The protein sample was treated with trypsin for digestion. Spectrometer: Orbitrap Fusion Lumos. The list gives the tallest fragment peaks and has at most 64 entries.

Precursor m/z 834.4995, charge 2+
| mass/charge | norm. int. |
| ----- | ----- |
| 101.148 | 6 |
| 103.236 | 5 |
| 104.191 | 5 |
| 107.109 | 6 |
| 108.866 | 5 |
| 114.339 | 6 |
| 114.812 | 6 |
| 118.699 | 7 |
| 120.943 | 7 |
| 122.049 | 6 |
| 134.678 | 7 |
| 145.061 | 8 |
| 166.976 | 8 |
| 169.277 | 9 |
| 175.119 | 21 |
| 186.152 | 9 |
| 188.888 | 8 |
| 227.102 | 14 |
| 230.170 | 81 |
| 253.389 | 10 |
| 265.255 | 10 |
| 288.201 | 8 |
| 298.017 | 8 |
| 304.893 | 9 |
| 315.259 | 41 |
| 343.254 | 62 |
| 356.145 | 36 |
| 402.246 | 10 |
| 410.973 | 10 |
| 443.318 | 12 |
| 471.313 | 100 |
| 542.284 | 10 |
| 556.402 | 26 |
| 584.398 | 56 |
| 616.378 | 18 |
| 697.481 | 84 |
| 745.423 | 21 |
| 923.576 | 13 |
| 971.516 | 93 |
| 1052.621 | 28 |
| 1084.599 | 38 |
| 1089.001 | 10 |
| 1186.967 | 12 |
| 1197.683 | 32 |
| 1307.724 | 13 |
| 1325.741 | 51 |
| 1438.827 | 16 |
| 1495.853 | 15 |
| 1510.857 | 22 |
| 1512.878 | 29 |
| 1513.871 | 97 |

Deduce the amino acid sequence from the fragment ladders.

The precursor at m/z 834.4995, charge 2+, has a neutral mass of 1666.984 Da.

y-ion ladder, read starting at the C-terminus, from H2O plus a proton (19.018):
y1 175.119: +156.101 = R
y2 288.201: +113.082 = L/I
y3 402.246: +114.045 = N
y5 616.378: +214.132 = a gap that may be L/I + T (this step gives no order)
y6 745.423: +129.045 = E
y8 971.516: +226.093 = a gap that may be E + P (this step gives no order)
y9 1084.599: +113.083 = L/I
y10 1197.683: +113.084 = L/I
y11 1325.741: +128.058 = Q
Between the last y ion and the whole peptide (MH+): 342.25 = L/I with the terminal +229.16

For the b series, read from the N-terminus and start from a proton (1.007):
b1 343.254: +342.247 = L/I with the terminal +229.16
b2 471.313: +128.059 = Q
b3 584.398: +113.085 = L/I
b4 697.481: +113.083 = L/I
b6 923.576: +226.095 = a gap that may be E + P (this step gives no order)
b7 1052.621: +129.045 = E

So far the sequence reads (tmt)-LQLL<gap 226.095>E<gap 214.132>NLR, with masses in place of the unread parts. Each L may be isoleucine.

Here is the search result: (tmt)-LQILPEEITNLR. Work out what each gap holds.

PE accounts for the 226.095 gap (calc. 226.095).
IT accounts for the 214.132 gap (calc. 214.132).
Calculated mass 1666.982 Da; observed 1666.984 Da.

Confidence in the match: confident, 99%
Peak labels: 175.119: y1; 288.201: y2; 402.246: y3; 616.378: y5; 745.423: y6; 971.516: y8; 1084.599: y9; 1197.683: y10; 1325.741: y11; 343.254: b1; 471.313: b2; 584.398: b3; 697.481: b4; 923.576: b6; 1052.621: b7; 1307.724: y11-H2O; 315.259: a1; 443.318: a2; 556.402: a3; 227.102: internal PE; 356.145: internal PEE; 230.170: tag ion